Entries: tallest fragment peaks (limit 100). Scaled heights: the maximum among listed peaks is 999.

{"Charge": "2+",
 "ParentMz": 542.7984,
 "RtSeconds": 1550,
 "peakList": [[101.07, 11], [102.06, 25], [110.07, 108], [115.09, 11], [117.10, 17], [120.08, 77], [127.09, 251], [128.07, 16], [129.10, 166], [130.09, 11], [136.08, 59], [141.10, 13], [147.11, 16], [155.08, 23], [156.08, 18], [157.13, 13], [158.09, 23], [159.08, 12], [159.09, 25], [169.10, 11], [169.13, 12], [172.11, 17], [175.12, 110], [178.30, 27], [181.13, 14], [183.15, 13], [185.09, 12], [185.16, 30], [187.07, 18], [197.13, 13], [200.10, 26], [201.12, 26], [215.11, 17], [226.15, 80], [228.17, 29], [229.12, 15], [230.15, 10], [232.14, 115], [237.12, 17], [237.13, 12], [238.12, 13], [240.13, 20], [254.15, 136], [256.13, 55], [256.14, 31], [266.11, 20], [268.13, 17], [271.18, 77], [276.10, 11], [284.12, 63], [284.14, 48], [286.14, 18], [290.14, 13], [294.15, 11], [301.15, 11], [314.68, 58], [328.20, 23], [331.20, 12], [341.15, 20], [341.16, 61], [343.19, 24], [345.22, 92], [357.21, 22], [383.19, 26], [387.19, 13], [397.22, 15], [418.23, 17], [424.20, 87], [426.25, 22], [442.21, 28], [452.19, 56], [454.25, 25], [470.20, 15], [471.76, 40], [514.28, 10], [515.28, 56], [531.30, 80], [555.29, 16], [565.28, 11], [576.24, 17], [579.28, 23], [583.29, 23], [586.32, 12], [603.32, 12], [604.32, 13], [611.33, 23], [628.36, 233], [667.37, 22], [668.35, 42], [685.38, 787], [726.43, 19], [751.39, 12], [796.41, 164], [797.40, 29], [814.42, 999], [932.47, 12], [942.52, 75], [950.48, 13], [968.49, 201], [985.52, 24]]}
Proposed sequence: VK(+43.01)EGPWLGR (confidence 0.65); (+43.01)-VKEGPWLGR (confidence 0.25)
The peaks do not settle the modification site.
Species: Scylla paramamosain
Peak labels (top candidate):
- 814.42: y7
- 685.38: y6
- 127.09: int(GP-CO)
- 628.36: y5
- 968.49: y8-NH3
- 796.41: y7-H2O
- 254.15: b2-NH3
- 232.14: y2
- 175.12: y1
- 345.22: y3
- 531.30: y4
- 271.18: b2
- 284.12: int(EGP)
- 341.16: int(GPW)
- 314.68: y5²⁺
- 284.14: int(PW)
- 668.35: y6-NH3
- 256.14: int(PW-CO)
- 797.40: y7-NH3
- 383.19: b3-NH3
- 159.09: Imm-W
- 102.06: Imm-E
- 454.25: int(GPWL)
- 343.19: y6²⁺
- 985.52: y8
- 158.09: y1-NH3
- 155.08: int(GP)
- 611.33: y5-NH3
- 328.20: y3-NH3
- 266.11: int(EGP-H2O)
- 187.07: int(EG)
- 215.11: y2-NH3
- 418.23: b7-H2O²⁺
- 397.22: int(PWL)
- 470.20: int(EGPW)
- 159.08: int(EG-CO)
- 301.15: int(K(+43.01)E)
- 514.28: y4-NH3

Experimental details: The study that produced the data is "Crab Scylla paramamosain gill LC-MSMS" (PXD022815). The sample analysed here came from Scylla paramamosain. Protease used: trypsin. Peptides were fragmented with HCD and the spectra were recorded on Orbitrap Fusion Lumos.